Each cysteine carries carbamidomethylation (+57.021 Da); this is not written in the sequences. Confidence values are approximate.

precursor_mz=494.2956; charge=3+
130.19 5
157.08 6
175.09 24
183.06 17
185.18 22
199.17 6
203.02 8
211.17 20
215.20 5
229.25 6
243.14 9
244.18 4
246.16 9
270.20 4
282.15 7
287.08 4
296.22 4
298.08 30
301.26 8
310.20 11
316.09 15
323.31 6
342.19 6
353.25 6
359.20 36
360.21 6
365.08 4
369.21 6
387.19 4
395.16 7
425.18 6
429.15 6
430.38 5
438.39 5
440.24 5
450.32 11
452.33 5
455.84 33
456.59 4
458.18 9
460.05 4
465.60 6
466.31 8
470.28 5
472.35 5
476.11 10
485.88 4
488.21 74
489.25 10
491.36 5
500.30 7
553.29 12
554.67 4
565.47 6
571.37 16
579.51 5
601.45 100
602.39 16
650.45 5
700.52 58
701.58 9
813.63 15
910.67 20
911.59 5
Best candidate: DSILAAPLVIEIAR
Probability: 99%
Close rivals: n/a
Chemical formula: C67H117N17O20; Precursor mass error: -0.7 ppm; Intensity explained: 69%; From protein: Inositol-3-phosphate synthase (BK022_13930, A0A1S1P4I2); Protein's organism: Methylorubrum extorquens; Neutral mass: 1479.865 Da
Annotation: y_1-H2O at 157.08 | y_1 at 175.09 | b_2-H2O at 185.18 | b_2 at 203.02 | y_2 at 246.16 | b_3-H2O at 298.08 | y_5++ at 301.26 | b_3 at 316.09 | y_3 at 359.20 | y_3 13C at 360.21 | b_4 at 429.15 | y_8++ at 455.84 | y_4-H2O at 470.28 | y_4 at 488.21 | y_4 13C at 489.25 | y_9++ at 491.36 | b_5 at 500.30 | b_6-H2O or b_11-H2O++ at 553.29 | b_6 at 571.37 | y_5 at 601.45 | y_5 13C at 602.39 | y_6 at 700.52 | y_6 13C at 701.58 | y_7 at 813.63 | y_8 at 910.67 | y_8 13C at 911.59

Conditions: The sample was obtained from Methylorubrum extorquens PA1. Sample conditions: strain: PA1; material: bacterial cells. The digestion used trypsin. These are HCD spectra acquired on Orbitrap Fusion. Fragment masses are of low resolution, good to about 0.5 m/z.